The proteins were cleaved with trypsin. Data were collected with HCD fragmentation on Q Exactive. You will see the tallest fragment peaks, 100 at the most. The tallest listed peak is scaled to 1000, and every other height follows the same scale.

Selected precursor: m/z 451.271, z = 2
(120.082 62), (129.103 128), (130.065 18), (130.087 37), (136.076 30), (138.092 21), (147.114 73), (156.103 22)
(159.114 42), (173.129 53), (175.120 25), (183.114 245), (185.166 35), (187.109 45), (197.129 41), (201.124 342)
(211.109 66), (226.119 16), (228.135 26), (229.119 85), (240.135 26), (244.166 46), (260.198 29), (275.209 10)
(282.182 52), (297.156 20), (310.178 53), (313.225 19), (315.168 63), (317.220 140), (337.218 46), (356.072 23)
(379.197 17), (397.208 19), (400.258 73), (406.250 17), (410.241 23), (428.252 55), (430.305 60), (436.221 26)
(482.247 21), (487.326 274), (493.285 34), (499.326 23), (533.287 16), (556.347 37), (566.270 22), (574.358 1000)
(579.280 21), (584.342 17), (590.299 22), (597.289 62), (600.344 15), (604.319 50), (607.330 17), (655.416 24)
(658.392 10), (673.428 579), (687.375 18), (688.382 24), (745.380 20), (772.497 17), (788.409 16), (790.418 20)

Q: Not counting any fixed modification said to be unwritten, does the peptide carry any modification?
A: Modifications to report: none.

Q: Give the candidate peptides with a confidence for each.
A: EVVSGLGLK
How sure: very strong

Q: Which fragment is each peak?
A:
y1 +K	147.114
y2 +L	260.198
y3 +G	317.220
y4 +L	430.305
y5 +G	487.326
y5(2+)	244.166
y6 +S	574.358
y7 +V	673.428
y7(2+)	337.218
y8 +V	772.497
b2 +EV	229.119
y1-H2O	129.103
y1-NH3	130.087
y6-H2O	556.347
y7-H2O	655.416
b2-H2O	211.109
b3-H2O	310.178
b4-H2O	397.208
a2	201.124
VS-CO internal	159.114
VS internal	187.109
GLG internal	228.135
SGLG internal	315.168

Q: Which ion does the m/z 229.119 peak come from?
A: The peak at m/z 229.119 is the ion b2, which here means the first 2 residues (EV), charge 1+.